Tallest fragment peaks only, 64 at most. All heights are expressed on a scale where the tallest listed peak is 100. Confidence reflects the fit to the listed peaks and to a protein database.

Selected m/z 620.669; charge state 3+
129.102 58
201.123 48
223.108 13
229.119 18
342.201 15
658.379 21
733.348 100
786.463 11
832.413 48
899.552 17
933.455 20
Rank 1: KMKPIIESTVGIRGTDD 60%
Peak assignments:
ion	m/z
y7	733.348
y8	832.413
y9	933.455
int TV	201.123

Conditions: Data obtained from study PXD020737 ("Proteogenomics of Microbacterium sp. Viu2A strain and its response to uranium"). The sample originates from Microbacterium sp. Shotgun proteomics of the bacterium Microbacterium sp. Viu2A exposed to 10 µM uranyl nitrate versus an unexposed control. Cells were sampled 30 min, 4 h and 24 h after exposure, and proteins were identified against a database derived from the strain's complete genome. The sample: strain: Viu2A. Peptides were generated by digestion with trypsin. Measured on Q Exactive HF.